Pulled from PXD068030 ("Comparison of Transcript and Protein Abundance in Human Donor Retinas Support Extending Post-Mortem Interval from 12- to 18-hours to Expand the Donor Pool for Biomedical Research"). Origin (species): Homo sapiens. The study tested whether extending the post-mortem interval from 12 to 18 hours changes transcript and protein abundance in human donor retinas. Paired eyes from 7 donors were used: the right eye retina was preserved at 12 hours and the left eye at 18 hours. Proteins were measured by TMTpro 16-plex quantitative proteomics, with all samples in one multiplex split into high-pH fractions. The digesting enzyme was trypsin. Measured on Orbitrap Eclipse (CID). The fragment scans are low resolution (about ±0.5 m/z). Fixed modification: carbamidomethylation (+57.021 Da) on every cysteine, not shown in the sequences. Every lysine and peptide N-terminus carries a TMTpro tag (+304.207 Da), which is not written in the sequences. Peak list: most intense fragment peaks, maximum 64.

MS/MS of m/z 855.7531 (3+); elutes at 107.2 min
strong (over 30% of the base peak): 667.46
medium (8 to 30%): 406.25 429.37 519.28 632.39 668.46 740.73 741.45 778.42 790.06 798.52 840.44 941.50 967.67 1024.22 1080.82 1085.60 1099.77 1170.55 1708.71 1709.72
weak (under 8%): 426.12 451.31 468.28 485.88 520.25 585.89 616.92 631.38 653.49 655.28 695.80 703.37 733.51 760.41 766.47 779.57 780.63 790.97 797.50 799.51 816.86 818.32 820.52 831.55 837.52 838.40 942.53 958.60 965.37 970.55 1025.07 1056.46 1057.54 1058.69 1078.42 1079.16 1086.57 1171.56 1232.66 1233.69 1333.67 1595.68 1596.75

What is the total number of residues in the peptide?
Residues: 18.

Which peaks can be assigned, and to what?
* 406.25 = y3 +CAR
* 519.28 = y4 +L
* 632.39 = y5 +L
* 703.37 = y6 +A
* 429.37 = y8 2+ +PG
* 970.55 = y9 +L
* 485.88 = y9 2+
* 1085.60 = y10 +D
* 1232.66 = y11 +F
* 616.92 = y11 2+
* 468.28 = b1 +Y
* 631.38 = b2 +Y
* 778.42 = b3 +F
* 941.50 = b4 +Y
* 1056.46 = b5 +D
* 1170.55 = b6 +N
* 1333.67 = b7 +Y
* 667.46 = b7 2+
* 1595.68 = b9 +FD
* 798.52 = b9 2+
* 1708.71 = b10 +L
* 967.67 = b13 2+ +PGA
* 1024.22 = b14 2+ +L
* 1080.82 = b15 2+ +L
* 840.44 = y8-NH3
* 958.60 = b13-H2O 2+
* 520.25 = y4 M+1
* 942.53 = b4 M+1
* 1086.57 = y10 M+1
* 1171.56 = b6 M+1
* 1233.69 = y11 M+1
* 1596.75 = b9 M+1
* 1709.72 = b10 M+1

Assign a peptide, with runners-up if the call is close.
YYFYDNYFDLPGALLCAR - confident

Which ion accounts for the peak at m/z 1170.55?
Ion: b6. m/z: 1170.55. Corresponds to the first 6 residues (YYFYDN), charge 1+.

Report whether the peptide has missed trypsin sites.
Zero.

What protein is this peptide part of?
5'-nucleotidase domain-containing protein 1 (NT5DC1, Q5TFE4), residues 124 to 141.